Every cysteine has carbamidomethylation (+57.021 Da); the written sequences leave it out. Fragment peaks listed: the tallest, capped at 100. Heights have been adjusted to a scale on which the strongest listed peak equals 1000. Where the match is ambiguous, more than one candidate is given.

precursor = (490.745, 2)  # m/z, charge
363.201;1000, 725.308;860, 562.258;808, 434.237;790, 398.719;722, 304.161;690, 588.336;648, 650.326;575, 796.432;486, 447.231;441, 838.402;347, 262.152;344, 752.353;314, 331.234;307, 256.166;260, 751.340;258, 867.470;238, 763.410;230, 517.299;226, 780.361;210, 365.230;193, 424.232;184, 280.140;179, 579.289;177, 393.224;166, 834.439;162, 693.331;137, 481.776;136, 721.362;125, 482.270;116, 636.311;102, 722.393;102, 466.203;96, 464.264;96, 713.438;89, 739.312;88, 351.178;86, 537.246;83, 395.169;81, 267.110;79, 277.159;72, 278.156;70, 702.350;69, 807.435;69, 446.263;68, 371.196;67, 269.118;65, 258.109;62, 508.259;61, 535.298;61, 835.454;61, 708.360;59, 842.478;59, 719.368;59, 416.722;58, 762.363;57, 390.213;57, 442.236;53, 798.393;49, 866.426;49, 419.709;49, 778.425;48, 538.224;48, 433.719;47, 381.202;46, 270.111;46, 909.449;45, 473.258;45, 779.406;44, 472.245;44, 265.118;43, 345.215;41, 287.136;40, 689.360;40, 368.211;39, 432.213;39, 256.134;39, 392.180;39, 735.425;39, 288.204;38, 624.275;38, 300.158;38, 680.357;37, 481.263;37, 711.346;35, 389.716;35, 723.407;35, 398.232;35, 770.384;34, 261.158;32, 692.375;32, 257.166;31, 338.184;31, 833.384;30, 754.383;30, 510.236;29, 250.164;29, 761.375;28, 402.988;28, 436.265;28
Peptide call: AALYDGSQR (99%)
Molecular formula: C41H65N13O15
Calculated mass: 979.4723 Da
Neutral mass: 979.475 Da
Order not fixed by the main ion series: S7-R9
Peak identities:
b3	256.166
y3	390.213
y7++	419.709
y4	447.231
y5	562.258
y6	725.308
y7	838.402
y8	909.449
Probable co-eluting peptide: IAAHAADLAK, 2+, precursor 490.78. Ions: y3 331.234, b4 393.224, y4 446.263, b5 464.264, y5 517.299, b6 535.298, y6 588.336, b7 650.326, b8 763.410, y8 796.432, y9 867.470

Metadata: The material is from Myxococcus xanthus. The proteins had been digested by trypsin. The measurements used Orbitrap Exploris 480 as the mass spectrometer and HCD for fragmentation.